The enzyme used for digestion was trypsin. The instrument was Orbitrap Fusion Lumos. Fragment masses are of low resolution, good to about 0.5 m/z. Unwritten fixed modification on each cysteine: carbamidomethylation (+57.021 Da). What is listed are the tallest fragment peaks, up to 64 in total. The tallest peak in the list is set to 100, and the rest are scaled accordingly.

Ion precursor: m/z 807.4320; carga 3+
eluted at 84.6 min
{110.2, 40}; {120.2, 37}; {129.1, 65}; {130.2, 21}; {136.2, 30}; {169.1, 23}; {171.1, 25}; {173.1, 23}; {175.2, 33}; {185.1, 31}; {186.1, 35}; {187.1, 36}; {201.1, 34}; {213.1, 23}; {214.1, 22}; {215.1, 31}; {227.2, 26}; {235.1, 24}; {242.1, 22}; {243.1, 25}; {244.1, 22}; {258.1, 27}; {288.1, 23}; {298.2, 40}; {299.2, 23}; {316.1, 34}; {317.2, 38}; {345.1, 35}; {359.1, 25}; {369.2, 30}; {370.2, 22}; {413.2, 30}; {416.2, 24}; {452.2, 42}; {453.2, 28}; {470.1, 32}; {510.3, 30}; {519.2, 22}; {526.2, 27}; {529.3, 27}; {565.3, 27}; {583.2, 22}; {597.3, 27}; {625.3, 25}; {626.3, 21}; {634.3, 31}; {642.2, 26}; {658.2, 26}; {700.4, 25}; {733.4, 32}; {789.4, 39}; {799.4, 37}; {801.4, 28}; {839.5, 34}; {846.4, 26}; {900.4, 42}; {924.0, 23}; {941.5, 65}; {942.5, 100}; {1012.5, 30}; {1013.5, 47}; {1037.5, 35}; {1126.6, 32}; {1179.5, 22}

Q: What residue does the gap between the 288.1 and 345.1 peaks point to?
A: Gap: 57.0 | Match: glycine (G) | Residue mass: 57.0

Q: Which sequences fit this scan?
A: KQDDSPVTAADIAAHTVILEGLR
Estimated probability: 99%

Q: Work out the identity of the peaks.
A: {"110.2": "imm. H", "129.1": "b2^2", "173.1": "y3^2", "175.2": "y1", "288.1": "y2", "345.1": "y3", "470.1": "y13^3 or b4-NH3", "519.2": "y9^2", "565.3": "b11^2", "700.4": "y6", "799.4": "y7", "801.4": "prec-H2O^3", "900.4": "y8", "924.0": "y18^2", "942.5": "b9", "1013.5": "b10", "1037.5": "y9", "1179.5": "y11"}

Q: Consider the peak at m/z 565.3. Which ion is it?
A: m/z 565.3 is labelled b11^2, which refers to the first 11 residues (KQDDSPVTAAD), charge 2+.

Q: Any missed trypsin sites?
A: 1: after K1.

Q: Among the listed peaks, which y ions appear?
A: y1, y2, y3, y6, y7, y8, y9, y11 and y18.

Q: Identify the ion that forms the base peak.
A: The peak at m/z 942.5 is b9: the first 9 residues (KQDDSPVTA), charge 1+.